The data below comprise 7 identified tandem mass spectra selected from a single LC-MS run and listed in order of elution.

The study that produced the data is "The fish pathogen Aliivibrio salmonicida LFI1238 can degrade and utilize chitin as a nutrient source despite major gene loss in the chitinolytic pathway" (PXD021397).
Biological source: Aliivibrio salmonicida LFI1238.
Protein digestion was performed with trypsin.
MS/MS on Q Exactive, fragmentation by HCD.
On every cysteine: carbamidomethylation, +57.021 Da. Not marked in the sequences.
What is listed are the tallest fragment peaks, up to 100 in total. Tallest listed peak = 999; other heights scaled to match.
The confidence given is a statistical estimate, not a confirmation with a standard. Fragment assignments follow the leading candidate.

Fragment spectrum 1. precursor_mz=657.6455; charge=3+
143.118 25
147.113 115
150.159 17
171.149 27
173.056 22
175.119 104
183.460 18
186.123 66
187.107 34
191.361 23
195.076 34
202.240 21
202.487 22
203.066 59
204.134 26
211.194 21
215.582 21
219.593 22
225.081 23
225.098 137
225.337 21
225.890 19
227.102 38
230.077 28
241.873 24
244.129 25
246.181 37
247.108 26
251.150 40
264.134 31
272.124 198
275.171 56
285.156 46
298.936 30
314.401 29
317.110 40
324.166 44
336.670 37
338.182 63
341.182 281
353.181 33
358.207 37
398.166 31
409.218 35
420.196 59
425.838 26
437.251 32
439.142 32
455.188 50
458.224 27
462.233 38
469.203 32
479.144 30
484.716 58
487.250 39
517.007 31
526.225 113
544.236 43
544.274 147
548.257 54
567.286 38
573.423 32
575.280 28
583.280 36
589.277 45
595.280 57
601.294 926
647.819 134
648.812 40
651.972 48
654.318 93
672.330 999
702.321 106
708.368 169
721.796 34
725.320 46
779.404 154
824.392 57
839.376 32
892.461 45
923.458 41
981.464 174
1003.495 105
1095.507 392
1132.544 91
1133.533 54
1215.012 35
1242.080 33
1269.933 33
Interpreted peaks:
| m/z | ion |
|---|---|
| 175.119 | y1 |
| 1003.495 | y8 |
| 1132.544 | y9 |
| 702.321 | b6 |
| 839.376 | b7 |
| 420.196 | b7++ |
| 484.716 | b8++ |
| 721.796 | b12++ |
| 651.972 | p-NH3+++ |
Interpretation: MREEGVHEGCQEQILR (fairly high)
Mods: only the fixed ones | Calculated monoisotopic mass: 1969.9098 Da | Intensity explained: 9% | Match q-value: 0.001

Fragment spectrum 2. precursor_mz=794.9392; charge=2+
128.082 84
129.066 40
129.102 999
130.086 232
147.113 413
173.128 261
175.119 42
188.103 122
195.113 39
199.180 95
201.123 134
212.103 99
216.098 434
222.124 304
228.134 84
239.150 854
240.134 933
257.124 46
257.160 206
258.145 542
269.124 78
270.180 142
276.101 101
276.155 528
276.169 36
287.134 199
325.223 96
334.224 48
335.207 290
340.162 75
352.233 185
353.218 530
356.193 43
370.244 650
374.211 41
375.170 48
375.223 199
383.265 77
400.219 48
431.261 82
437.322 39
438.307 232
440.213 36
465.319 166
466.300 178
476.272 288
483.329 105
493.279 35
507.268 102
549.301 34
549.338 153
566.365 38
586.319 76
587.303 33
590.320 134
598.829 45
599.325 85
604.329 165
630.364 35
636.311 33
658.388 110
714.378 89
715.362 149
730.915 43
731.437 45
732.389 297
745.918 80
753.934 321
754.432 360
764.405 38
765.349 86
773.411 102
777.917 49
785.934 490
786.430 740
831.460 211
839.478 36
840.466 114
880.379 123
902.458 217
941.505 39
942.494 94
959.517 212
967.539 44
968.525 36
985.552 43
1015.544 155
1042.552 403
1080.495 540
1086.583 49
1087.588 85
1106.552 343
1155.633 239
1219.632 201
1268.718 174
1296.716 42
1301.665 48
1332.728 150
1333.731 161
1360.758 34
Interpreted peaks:
| m/z | ion |
|---|---|
| 147.113 | y1 |
| 276.155 | y2 |
| 375.223 | y3 |
| 476.272 | y4 |
| 604.329 | y5 |
| 732.389 | y6 |
| 831.460 | y7 |
| 959.517 | y8 |
| 1106.552 | y9 |
| 1219.632 | y10 |
| 1332.728 | y11 |
| 730.915 | y12++ |
| 257.160 | b2 |
| 370.244 | b3 |
| 483.329 | b4 |
| 630.364 | b5 |
| 985.552 | b8 |
| 493.279 | b8++ |
| 129.102 | y1-H2O |
| 130.086 | y1-NH3 |
| 258.145 | y2-H2O |
| 586.319 | y5-H2O |
| 587.303 | y5-NH3 |
| 714.378 | y6-H2O |
| 715.362 | y6-NH3 |
| 941.505 | y8-H2O |
| 942.494 | y8-NH3 |
| 1042.552 | y9-CH4SO |
| 1155.633 | y10-CH4SO |
| 1268.718 | y11-CH4SO |
| 239.150 | b2-H2O |
| 240.134 | b2-NH3 |
| 352.233 | b3-H2O |
| 353.218 | b3-NH3 |
| 465.319 | b4-H2O |
| 466.300 | b4-NH3 |
| 566.365 | b5-CH4SO |
| 839.478 | b7-H2O |
| 840.466 | b7-NH3 |
| 967.539 | b8-H2O |
| 968.525 | b8-NH3 |
| 598.829 | b10-H2O++ |
| 599.325 | b10-NH3++ |
| 785.934 | p-H2O++ |
| 786.430 | p-NH3++ |
| 173.128 | int. TV-CO |
| 201.123 | int. TV |
| 228.134 | int. QV |
| 257.124 | int. QQ |
| 276.101 | int. M[+15.9949]Q |
| 356.193 | int. QVQ |
| 374.211 | int. LIM[+15.9949] |
| 375.170 | int. M[+15.9949]QV |
| 1333.731 | y11 iso1 |
Interpretation: QKLIM[+15.9949]QVQQTVEK (high)
Mods: oxidation on M5 | Calculated monoisotopic mass: 1587.8654 Da | Intensity explained: 69% | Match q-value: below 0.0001

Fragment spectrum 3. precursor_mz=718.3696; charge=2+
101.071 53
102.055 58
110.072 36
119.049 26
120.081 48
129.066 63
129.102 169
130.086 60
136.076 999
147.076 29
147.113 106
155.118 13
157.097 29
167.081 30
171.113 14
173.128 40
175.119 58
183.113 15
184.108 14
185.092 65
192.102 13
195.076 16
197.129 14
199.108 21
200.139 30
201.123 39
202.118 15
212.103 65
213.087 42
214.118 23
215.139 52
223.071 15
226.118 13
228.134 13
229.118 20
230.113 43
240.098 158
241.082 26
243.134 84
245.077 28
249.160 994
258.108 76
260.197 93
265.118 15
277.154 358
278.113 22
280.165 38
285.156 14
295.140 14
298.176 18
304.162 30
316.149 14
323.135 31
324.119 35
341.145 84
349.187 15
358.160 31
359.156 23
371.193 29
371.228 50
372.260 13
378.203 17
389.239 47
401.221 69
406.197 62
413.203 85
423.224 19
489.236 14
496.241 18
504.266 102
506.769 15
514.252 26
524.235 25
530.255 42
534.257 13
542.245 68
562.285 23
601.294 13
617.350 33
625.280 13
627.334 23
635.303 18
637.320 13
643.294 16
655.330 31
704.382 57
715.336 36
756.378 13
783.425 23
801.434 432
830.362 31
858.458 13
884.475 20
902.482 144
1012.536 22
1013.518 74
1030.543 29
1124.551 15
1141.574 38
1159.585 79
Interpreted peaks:
| m/z | ion |
|---|---|
| 147.113 | y1 |
| 260.197 | y2 |
| 389.239 | y3 |
| 504.266 | y4 |
| 617.350 | y5 |
| 704.382 | y6 |
| 801.434 | y7 |
| 401.221 | y7++ |
| 902.482 | y8 |
| 1030.543 | y9 |
| 1159.585 | y10 |
| 277.154 | b2 |
| 406.197 | b3 |
| 534.257 | b4 |
| 635.303 | b5 |
| 129.102 | y1-H2O |
| 130.086 | y1-NH3 |
| 371.228 | y3-H2O |
| 783.425 | y7-H2O |
| 884.475 | y8-H2O |
| 1012.536 | y9-H2O |
| 1013.518 | y9-NH3 |
| 506.769 | y9-H2O++ |
| 1141.574 | y10-H2O |
| 715.336 | b6-NH3 |
| 249.160 | a2 |
| 378.203 | a3 |
| 157.097 | int. PS-CO |
| 167.081 | int. PS-H2O |
| 171.113 | int. TP-CO |
| 173.128 | int. SI-CO |
| 183.113 | int. SI-H2O |
| 185.092 | int. PS |
| 199.108 | int. TP |
| 201.123 | int. SI |
| 202.118 | int. QT-CO |
| 212.103 | int. QT-H2O |
| 215.139 | int. LE-CO |
| 229.118 | int. ID |
| 230.113 | int. QT |
| 240.098 | int. EQ-H2O |
| 243.134 | int. LE |
| 245.077 | int. DE |
| 258.108 | int. EQ |
| 280.165 | int. PSI-H2O |
| 298.176 | int. PSI |
| 316.149 | int. SID |
| 341.145 | int. EQT-H2O |
| 358.160 | int. IDE |
| 359.156 | int. EQT |
| 371.193 | int. LEQ |
| 413.203 | int. PSID |
| 542.245 | int. PSIDE |
| 655.330 | int. PSIDEL |
| 101.071 | immonium Q |
| 102.055 | immonium E |
| 136.076 | immonium Y |
Interpretation: YLEQTPSIDELK (high)
Mods: none | Calculated monoisotopic mass: 1434.7242 Da | Intensity explained: 85% | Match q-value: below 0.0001

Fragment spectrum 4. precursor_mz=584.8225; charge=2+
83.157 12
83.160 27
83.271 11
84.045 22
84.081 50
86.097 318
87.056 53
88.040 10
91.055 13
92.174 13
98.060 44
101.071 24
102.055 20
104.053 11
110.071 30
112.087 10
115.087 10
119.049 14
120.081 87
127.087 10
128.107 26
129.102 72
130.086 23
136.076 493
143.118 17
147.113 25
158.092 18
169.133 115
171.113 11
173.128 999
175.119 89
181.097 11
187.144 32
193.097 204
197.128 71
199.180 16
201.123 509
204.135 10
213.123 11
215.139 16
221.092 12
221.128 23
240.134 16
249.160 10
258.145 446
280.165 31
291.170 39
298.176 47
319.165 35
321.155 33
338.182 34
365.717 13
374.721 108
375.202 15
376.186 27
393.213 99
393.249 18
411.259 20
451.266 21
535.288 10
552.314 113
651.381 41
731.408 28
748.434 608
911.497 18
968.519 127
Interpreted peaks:
| m/z | ion |
|---|---|
| 175.119 | y1 |
| 338.182 | y2 |
| 451.266 | y3 |
| 552.314 | y4 |
| 651.381 | y5 |
| 748.434 | y6 |
| 374.721 | y6++ |
| 911.497 | y7 |
| 968.519 | y8 |
| 201.123 | b2 |
| 258.145 | b3 |
| 158.092 | y1-NH3 |
| 321.155 | y2-NH3 |
| 535.288 | y4-NH3 |
| 731.408 | y6-NH3 |
| 365.717 | y6-H2O++ |
| 240.134 | b3-H2O |
| 173.128 | a2 |
| 143.118 | int. LG-CO |
| 169.133 | int. PV-CO |
| 171.113 | int. LG |
| 187.144 | int. TI-CO |
| 193.097 | int. GY-CO |
| 197.128 | int. PV |
| 215.139 | int. TI |
| 221.092 | int. GY |
| 280.165 | int. PVT-H2O |
| 298.176 | int. PVT |
| 411.259 | int. PVTI |
| 86.097 | immonium L/I |
| 112.087 | immonium R-NH3 |
| 136.076 | immonium Y |
Interpretation: SLGYPVTIYR (high)
Mods: none | Calculated monoisotopic mass: 1167.6288 Da | Intensity explained: 83% | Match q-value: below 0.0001

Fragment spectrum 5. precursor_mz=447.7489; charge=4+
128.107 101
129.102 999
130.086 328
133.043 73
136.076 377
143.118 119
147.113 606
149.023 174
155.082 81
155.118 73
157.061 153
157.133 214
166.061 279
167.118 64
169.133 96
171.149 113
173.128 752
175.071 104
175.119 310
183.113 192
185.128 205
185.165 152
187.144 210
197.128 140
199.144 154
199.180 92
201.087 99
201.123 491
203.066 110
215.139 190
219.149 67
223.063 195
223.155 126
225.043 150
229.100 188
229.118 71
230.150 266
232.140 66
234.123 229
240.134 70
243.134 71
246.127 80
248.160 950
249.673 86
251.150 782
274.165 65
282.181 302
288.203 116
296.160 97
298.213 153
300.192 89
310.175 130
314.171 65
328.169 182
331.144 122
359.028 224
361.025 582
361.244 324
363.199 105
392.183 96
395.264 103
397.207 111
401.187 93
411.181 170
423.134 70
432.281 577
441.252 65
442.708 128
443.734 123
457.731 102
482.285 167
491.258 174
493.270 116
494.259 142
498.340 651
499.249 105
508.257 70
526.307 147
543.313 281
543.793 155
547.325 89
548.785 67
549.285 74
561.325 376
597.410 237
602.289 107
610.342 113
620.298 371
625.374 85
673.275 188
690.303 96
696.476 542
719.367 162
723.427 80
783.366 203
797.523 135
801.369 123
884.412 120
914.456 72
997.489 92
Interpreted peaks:
| m/z | ion |
|---|---|
| 147.113 | y1 |
| 248.160 | y2 |
| 361.244 | y3 |
| 432.281 | y4 |
| 561.325 | y5 |
| 251.150 | b2 |
| 411.181 | b3 |
| 673.275 | b5 |
| 801.369 | b6 |
| 401.187 | b6++ |
| 914.456 | b7 |
| 457.731 | b7++ |
| 129.102 | y1-H2O |
| 130.086 | y1-NH3 |
| 230.150 | y2-H2O |
| 543.313 | y5-H2O |
| 783.366 | b6-H2O |
| 392.183 | b6-H2O++ |
| 548.785 | b9-H2O++ |
| 223.155 | a2 |
| 296.160 | int. LEA-H2O |
| 314.171 | int. LEA |
| 423.134 | int. CFD |
| 133.043 | immonium C(cam) |
| 549.285 | b9-H2O++ iso1 |
Interpretation: IHCFDKIVTLEALTK (high)
Mods: only the fixed ones | Calculated monoisotopic mass: 1786.9651 Da | Intensity explained: 36% | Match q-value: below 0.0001

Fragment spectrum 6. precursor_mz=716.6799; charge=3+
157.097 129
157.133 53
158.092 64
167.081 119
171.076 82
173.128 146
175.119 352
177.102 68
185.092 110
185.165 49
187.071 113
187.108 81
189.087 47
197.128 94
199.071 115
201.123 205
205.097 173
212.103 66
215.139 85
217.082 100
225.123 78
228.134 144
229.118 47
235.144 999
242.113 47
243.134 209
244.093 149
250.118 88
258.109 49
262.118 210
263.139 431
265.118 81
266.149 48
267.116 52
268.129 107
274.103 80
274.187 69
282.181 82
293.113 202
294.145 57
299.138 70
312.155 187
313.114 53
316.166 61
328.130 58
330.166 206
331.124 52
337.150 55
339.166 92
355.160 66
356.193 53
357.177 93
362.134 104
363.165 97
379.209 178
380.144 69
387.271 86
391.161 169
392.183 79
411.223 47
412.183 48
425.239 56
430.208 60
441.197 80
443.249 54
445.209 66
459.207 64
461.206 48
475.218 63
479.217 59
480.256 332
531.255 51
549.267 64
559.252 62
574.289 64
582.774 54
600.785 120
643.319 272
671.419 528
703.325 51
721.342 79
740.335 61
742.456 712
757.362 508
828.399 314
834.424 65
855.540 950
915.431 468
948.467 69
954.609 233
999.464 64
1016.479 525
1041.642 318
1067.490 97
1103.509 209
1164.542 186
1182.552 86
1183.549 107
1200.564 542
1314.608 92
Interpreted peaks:
| m/z | ion |
|---|---|
| 175.119 | y1 |
| 379.209 | y3 |
| 480.256 | y4 |
| 643.319 | y5 |
| 757.362 | y6 |
| 828.399 | y7 |
| 915.431 | y8 |
| 1016.479 | y9 |
| 1103.509 | y10 |
| 1200.564 | y11 |
| 600.785 | y11++ |
| 1314.608 | y12 |
| 263.139 | b2 |
| 392.183 | b3 |
| 479.217 | b4 |
| 721.342 | b6 |
| 834.424 | b7 |
| 948.467 | b8 |
| 158.092 | y1-NH3 |
| 740.335 | y6-NH3 |
| 1182.552 | y11-H2O |
| 461.206 | b4-H2O |
| 574.289 | b5-H2O |
| 703.325 | b6-H2O |
| 235.144 | a2 |
| 157.097 | int. PS-CO |
| 167.081 | int. PS-H2O |
| 171.076 | int. ST-H2O |
| 173.128 | int. SL-CO |
| 177.102 | int. GF-CO |
| 185.092 | int. PS |
| 189.087 | int. ST |
| 199.071 | int. ES-H2O |
| 201.123 | int. SL |
| 205.097 | int. GF |
| 212.103 | int. NP |
| 215.139 | int. LE-CO |
| 217.082 | int. ES |
| 225.123 | int. LE-H2O |
| 228.134 | int. LN |
| 243.134 | int. LE |
| 265.118 | int. YT |
| 293.113 | int. YE |
| 312.155 | int. ESL-H2O |
| 330.166 | int. ESL |
| 339.166 | int. ELN-H2O |
| 357.177 | int. ELN |
| 362.134 | int. YES-H2O |
| 380.144 | int. YES |
| 443.249 | int. SLEL |
| 459.207 | int. ESLE |
| 1183.549 | y11-H2O iso1 |
Interpretation: VYESLELNPSTSANYTGFR (high)
Mods: none | Calculated monoisotopic mass: 2147.0171 Da | Intensity explained: 60% | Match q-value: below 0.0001

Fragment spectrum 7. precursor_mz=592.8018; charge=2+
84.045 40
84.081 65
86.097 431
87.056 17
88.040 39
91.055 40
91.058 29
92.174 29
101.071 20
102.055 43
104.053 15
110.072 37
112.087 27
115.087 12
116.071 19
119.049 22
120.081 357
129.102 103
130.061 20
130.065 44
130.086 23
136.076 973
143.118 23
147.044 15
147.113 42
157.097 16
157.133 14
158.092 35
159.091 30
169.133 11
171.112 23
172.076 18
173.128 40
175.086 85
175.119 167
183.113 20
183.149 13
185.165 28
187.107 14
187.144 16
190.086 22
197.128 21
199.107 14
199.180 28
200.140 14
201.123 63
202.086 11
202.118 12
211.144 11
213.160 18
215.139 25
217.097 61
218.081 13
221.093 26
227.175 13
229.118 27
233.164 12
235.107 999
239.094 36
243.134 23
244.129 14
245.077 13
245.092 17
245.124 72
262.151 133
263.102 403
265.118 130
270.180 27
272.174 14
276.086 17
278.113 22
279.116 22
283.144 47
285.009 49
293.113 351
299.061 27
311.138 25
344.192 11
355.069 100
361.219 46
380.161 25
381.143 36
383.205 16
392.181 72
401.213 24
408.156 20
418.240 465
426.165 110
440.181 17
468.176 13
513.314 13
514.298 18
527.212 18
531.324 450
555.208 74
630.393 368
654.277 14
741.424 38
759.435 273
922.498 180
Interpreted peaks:
| m/z | ion |
|---|---|
| 175.119 | y1 |
| 262.151 | y2 |
| 361.219 | y3 |
| 418.240 | y4 |
| 531.324 | y5 |
| 630.393 | y6 |
| 759.435 | y7 |
| 922.498 | y8 |
| 263.102 | b2 |
| 426.165 | b3 |
| 555.208 | b4 |
| 654.277 | b5 |
| 158.092 | y1-NH3 |
| 245.124 | y2-NH3 |
| 344.192 | y3-NH3 |
| 401.213 | y4-NH3 |
| 513.314 | y5-H2O |
| 514.298 | y5-NH3 |
| 741.424 | y7-H2O |
| 245.092 | b2-H2O |
| 408.156 | b3-H2O |
| 88.040 | a1 |
| 235.107 | a2 |
| 527.212 | a4 |
| 129.102 | int. GV-CO |
| 143.118 | int. LG-CO |
| 157.097 | int. GV |
| 171.112 | int. LG |
| 185.165 | int. VL-CO |
| 187.107 | int. VS |
| 201.123 | int. EV-CO |
| 213.160 | int. VL |
| 229.118 | int. EV |
| 244.129 | int. GVS |
| 265.118 | int. YE-CO |
| 270.180 | int. VLG |
| 283.144 | int. FY-CO |
| 293.113 | int. YE |
| 311.138 | int. FY |
| 392.181 | int. YEV |
| 440.181 | int. FYE |
| 84.045 | immonium E-H2O |
| 86.097 | immonium L/I |
| 102.055 | immonium E |
| 112.087 | immonium R-NH3 |
| 120.081 | immonium F |
| 136.076 | immonium Y |
Interpretation: DFYEVLGVSR (high)
Mods: none | Calculated monoisotopic mass: 1183.5873 Da | Intensity explained: 83% | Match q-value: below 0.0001